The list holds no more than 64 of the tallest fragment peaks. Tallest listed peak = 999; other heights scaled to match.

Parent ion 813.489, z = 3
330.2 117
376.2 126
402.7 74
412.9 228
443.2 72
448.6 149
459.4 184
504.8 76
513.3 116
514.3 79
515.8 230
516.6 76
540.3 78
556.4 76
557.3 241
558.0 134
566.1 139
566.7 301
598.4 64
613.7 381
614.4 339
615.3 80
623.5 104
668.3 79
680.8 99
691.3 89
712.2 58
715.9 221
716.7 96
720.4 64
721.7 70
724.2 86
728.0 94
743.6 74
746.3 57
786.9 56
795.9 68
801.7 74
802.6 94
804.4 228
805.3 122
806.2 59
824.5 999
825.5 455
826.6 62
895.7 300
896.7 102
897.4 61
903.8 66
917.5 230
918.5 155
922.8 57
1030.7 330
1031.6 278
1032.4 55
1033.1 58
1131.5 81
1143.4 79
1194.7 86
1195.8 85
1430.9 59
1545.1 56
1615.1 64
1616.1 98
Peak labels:
* 376.2 = y1+
* 402.7 = b5++
* 412.9 = y5++
* 459.4 = b6++
* 504.8 = y7++
* 513.3 = y2+
* 515.8 = b7++
* 613.7 = b9-H2O++
* 614.4 = y3+
* 615.3 = y3+ M+1
* 680.8 = b10++
* 691.3 = b4+
* 715.9 = b11++
* 804.4 = b5+
* 805.3 = b5+ M+1
* 824.5 = y5+
* 825.5 = y5+ M+1
* 895.7 = y6+
* 896.7 = y6+ M+1
* 917.5 = b6+
* 918.5 = b6+ M+1
* 1030.7 = b7+
* 1131.5 = b8+
* 1194.7 = y9+
* 1430.9 = b11+
Suggested sequence: (tmt)-TC(cam)SLILITLDALAPLTHK(tmt)
Estimated confidence: 0.99
Mods: a TMT 6/10/11-plex tag on the N-terminus, carbamidomethylation on C2 and a TMT 6/10/11-plex tag on K18
Elemental formula: C105[13C]8H194N24[15N]2O30S
Explained intensity: 59%
Bond coverage: 13 of 17
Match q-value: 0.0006
Protein: Developmentally-regulated G-protein 3 (PAPYR_10559, A0ABQ8U8H5)
Taxon: Paratrimastix pyriformis
Order taken from the database: T1-L4, P14-L15

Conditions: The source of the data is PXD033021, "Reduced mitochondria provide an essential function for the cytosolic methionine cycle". Sample origin: Paratrimastix pyriformis. Sample conditions: material: cells; tmt channels: differential centrifugation subcellular fractions (LOPIT). The peptides come from proteins digested with trypsin. MS/MS on Orbitrap Fusion, fragmentation by CID. Fragment masses are of low resolution, good to about 0.5 m/z.